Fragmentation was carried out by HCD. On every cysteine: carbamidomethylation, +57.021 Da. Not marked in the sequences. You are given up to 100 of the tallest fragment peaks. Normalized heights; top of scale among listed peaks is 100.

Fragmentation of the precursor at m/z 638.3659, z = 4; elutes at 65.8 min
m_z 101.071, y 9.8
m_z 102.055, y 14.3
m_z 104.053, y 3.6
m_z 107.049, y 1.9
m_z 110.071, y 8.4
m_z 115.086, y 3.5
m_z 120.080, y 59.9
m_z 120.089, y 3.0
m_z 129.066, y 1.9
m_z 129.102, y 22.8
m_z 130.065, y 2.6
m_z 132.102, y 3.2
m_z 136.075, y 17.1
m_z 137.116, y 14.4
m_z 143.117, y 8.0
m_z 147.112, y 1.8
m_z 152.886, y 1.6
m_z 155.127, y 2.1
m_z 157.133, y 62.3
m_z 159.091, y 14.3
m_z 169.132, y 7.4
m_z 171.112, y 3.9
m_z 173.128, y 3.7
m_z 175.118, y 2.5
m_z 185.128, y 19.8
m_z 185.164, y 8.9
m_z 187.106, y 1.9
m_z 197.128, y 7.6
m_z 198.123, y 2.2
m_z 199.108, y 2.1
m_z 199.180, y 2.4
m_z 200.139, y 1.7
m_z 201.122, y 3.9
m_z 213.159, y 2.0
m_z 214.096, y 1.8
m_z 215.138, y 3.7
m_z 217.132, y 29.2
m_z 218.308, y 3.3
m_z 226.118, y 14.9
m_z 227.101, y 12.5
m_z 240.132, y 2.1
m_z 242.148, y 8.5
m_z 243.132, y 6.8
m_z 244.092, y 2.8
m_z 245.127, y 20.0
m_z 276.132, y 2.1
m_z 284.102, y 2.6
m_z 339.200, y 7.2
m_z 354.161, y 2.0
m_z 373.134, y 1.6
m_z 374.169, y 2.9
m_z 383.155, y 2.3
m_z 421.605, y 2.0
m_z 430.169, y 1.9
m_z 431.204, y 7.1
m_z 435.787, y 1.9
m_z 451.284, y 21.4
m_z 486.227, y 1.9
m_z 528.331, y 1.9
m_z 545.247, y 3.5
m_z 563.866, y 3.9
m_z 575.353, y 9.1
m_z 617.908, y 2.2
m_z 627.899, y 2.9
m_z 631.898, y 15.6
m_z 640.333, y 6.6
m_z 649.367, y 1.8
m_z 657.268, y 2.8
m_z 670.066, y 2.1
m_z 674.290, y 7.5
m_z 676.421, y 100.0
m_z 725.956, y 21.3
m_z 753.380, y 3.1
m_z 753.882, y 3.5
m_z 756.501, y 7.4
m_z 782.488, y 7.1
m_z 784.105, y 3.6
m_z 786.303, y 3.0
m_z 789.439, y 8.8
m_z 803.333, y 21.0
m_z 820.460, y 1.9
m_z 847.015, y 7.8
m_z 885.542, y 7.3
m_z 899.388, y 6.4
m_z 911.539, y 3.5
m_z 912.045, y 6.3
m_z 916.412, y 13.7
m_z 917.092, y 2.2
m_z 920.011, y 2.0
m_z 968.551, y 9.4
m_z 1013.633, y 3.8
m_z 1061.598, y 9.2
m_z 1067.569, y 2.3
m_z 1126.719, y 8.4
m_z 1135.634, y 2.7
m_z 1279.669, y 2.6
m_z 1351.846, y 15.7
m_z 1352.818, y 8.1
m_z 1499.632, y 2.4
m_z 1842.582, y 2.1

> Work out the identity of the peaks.
756.501,y7
885.542,y8
1013.633,y9
1126.719,y10
563.866,y10^2
627.899,y11^2
1351.846,y12
676.421,y12^2
451.284,y12^3
725.956,y13^2
782.488,y14^2
847.015,y15^2
911.539,y16^2
968.551,y17^2
1061.598,y18^2
789.439,y20^3
185.128,b2
157.133,a2
169.132,internal VP-CO
185.164,internal IV-CO
197.128,internal VP
198.123,internal PQ-CO
213.159,internal IV
215.138,internal EI-CO
217.132,internal PF-CO
226.118,internal PQ
242.148,internal QI
243.132,internal EI
244.092,internal NE
245.127,internal PF
339.200,internal PQI
373.134,internal NEE
430.169,internal WNE
431.204,internal PFW
545.247,internal PFWN
674.290,internal PFWNE
803.333,internal PFWNEE
101.071,imm(Q)
102.055,imm(E)
120.080,imm(F)
159.091,imm(W)
912.045,y16^2 M+1

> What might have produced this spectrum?
ALPFWNEEIVPQIKEGKRVLIA (0.99)

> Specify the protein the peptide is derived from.
Probable phosphoglycerate mutase 4 (PGAM4, Q8N0Y7), residues 163 to 184 (other genes whose proteins hold it: 1).